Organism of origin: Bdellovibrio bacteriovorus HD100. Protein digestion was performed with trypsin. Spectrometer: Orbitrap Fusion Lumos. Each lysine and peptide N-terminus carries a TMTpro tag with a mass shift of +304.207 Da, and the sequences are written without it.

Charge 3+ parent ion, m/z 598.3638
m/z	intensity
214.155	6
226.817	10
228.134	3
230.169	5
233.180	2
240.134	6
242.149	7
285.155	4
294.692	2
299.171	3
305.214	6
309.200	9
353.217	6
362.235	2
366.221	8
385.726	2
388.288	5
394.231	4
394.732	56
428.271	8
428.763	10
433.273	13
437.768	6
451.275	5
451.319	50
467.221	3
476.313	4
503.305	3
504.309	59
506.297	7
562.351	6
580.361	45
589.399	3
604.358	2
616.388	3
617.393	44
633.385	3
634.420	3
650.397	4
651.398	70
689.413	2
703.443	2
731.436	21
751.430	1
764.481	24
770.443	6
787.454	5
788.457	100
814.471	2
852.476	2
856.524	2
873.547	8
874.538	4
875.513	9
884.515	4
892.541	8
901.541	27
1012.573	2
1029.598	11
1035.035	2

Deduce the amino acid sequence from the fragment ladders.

Precursor record: m/z 598.3638 | charge 3+ | neutral mass 1792.070 Da.

y series, reading in from the C-terminus, initial value water plus a proton (19.018):
y1 451.319: +432.301 = K(+304.21)
y2 580.361: +129.042 = E
y3 651.398: +71.037 = A
y4 764.481: +113.083 = L/I
y5 892.541: +128.060 = Q
Delta (MH+ - last y): 900.54 = a gap that this step does not resolve

We read the b series from the N-terminus, starting from a proton (1.007):
b1 362.235: +361.228 = G with the terminal +304.21
b2 433.273: +71.038 = A
b3 504.309: +71.036 = A
b4 617.393: +113.084 = L/I
b5 731.436: +114.043 = N
b6 788.457: +57.021 = G
b7 901.541: +113.084 = L/I
b8 1029.598: +128.057 = Q

Match: GAALNGIQIAEK, calculated mass 1792.070 Da. Telling L from I takes more than these masses.

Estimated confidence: 99%
Ions assigned:
m/z 788.457: b6+
m/z 651.398: y3+
m/z 504.309: b3+
m/z 451.319: y1+
m/z 580.361: y2+
m/z 617.393: b4+
m/z 901.541: b7+
m/z 764.481: y4+
m/z 731.436: b5+
m/z 433.273: b2+
m/z 1029.598: b8+
m/z 875.513: y5-NH3+
m/z 892.541: y5+
m/z 873.547: a7+
m/z 242.149: int. IQ
m/z 305.214: tag ion
m/z 562.351: y2-H2O+
m/z 437.768: y5-H2O++
m/z 214.155: int. IQ-CO
m/z 770.443: b6-H2O+
m/z 476.313: a3+
m/z 884.515: b7-NH3+
m/z 285.155: int. LNG
m/z 228.134: int. LN
m/z 299.171: int. ALN
m/z 589.399: a4+
m/z 633.385: y3-H2O+
m/z 1012.573: b8-NH3+
m/z 362.235: b1+
m/z 703.443: a5+